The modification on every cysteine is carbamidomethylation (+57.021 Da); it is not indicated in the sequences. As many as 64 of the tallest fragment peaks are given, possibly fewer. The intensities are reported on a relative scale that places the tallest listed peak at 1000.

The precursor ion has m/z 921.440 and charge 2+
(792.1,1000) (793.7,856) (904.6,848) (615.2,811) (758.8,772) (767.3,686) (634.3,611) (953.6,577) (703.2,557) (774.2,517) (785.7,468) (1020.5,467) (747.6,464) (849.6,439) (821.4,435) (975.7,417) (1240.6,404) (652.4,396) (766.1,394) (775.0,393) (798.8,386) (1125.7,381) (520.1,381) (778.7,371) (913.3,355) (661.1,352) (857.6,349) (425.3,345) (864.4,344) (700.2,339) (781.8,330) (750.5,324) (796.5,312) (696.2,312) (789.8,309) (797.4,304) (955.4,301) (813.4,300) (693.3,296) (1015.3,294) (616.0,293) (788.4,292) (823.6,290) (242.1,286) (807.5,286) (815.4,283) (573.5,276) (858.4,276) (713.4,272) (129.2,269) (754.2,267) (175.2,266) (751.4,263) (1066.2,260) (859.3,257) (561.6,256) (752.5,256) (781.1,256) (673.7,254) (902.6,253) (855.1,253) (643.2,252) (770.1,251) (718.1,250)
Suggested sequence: KMNEVDEESKQVSYR, probability 99%
PTMs: none
Bond coverage: 8 of 14
Neutral mass: 1840.865 Da
Residues the ladder does not order: N3-V5, S9-K10, Q11-V12, S13-Y14
Matched peaks:
ion	m/z
y1	175.2
b2-18	242.1
y3	425.3
y5	652.4
y13^2+	792.1
y14^2+	857.6
b8	975.7
y9	1125.7
y10	1240.6

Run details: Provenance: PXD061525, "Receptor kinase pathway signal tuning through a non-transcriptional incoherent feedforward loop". Material from Arabidopsis thaliana was analysed. Anti-GFP immunoprecipitation of MAKR5-GFP, SDS-PAGE, in-gel trypsin digestion (5 lane slices for shotgun, or MAKR5 band for phospho analysis); nano-LC C18 on an Orbitrap Fusion, DDA top speed, HCD, ion-trap MS2. Recorded for this sample: treatment: CLE45 peptide; material: seedlings; dose: 20 nM; time: 2 h treatment; extract: anti-GFP immunoprecipitate, MAKR5 gel band 60-100 kDa. Proteins were subjected to digestion with trypsin. Measured on Orbitrap Fusion. Fragment m/z values are accurate only to about 0.5.